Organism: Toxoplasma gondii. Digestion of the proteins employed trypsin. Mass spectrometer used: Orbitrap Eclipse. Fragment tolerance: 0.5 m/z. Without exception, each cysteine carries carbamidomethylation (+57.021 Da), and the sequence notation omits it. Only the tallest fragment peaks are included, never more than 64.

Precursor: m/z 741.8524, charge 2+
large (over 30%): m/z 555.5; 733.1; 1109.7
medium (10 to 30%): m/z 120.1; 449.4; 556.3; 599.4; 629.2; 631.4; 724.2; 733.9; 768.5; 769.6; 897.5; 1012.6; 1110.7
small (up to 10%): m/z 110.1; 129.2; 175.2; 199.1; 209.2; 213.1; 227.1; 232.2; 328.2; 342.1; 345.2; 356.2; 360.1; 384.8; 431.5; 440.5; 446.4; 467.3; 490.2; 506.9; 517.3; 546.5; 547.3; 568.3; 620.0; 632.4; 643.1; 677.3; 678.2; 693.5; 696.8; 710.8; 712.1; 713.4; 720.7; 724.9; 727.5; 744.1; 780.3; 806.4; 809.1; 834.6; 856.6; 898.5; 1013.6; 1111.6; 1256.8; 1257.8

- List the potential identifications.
    EPFPDEHNATLGR, firm

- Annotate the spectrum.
  733.1 [p-H2O++]; 555.5 [y10++]; 1109.7 [y10+]; 120.1 [immonium F]; 768.5 [y7+]; 629.2 [y11++]; 1110.7 [y10+ 13C]; 631.4 [y6+]; 769.6 [y7+ 13C]; 1012.6 [y9+]; 449.4 [y8++]; 897.5 [y8+]; 546.5 [y10-H2O++]; 517.3 [y5+]; 632.4 [y6+ 13C]; 110.1 [immonium H]; 446.4 [y4+]; 506.9 [y9++]; 209.2 [b2-H2O+]; 175.2 [y1+]; 1013.6 [y9+ 13C]; 345.2 [y3+]; 1256.8 [y11+]; 227.1 [b2+]; 199.1 [a2+]; 356.2 [b3-H2O+]; 232.2 [y2+]; 568.3 [b5-H2O+]; 328.2 [y3-NH3+]; 1257.8 [y11+ 13C]; 384.8 [y7++]

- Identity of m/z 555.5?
  Identity of m/z 555.5: y10++ - the last 10 residues (PDEHNATLGR), charge 2+.